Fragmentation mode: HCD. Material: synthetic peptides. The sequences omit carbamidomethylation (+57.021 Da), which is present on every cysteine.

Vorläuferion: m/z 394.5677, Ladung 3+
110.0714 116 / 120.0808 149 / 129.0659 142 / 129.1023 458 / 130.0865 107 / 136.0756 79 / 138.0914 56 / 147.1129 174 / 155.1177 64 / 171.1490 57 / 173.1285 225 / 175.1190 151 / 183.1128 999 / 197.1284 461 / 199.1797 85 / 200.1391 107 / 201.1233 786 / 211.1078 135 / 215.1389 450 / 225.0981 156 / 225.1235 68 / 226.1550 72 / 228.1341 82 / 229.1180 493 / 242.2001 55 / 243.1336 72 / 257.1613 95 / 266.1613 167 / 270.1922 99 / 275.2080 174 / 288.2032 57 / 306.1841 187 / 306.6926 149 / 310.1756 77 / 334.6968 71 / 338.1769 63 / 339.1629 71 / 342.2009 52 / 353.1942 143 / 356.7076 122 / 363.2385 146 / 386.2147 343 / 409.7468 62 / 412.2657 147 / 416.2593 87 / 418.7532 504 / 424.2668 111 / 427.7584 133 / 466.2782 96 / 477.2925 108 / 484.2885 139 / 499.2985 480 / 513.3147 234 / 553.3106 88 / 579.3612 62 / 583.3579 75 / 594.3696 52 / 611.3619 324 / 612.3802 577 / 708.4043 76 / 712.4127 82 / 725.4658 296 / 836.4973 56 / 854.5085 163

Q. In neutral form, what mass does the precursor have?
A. Applying (m/z − 1.00728) × 3 yields 1180.681 Da.

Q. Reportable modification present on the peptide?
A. No, none.

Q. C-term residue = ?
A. The residue is lysine (K).

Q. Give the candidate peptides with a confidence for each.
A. EVVEILSHKK
Certainty: 99%

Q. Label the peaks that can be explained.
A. 110.0714 = imm(H) | 129.1023 = y1-H2O | 130.0865 = y1-NH3 | 147.1129 = y1 | 201.1233 = a2 | 211.1078 = b2-H2O | 215.1389 = int(EI-CO) | 225.0981 = int(SH) | 225.1235 = int(EI-H2O) | 229.1180 = b2 | 243.1336 = int(EI) | 266.1613 = int(HK) | 275.2080 = y2 | 306.6926 = y5^2 | 310.1756 = b3-H2O | 342.2009 = int(VEI) | 353.1942 = int(SHK) | 363.2385 = y6^2 | 412.2657 = y3 | 418.7532 = y7-H2O^2 | 427.7584 = y7^2 | 466.2782 = int(LSHK) | 477.2925 = y8^2 | 499.2985 = y4 | 594.3696 = y5-H2O | 612.3802 = y5 | 725.4658 = y6 | 836.4973 = y7-H2O | 854.5085 = y7

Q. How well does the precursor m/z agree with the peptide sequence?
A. Against the calculated m/z of 394.5678, the error is -0.3 ppm.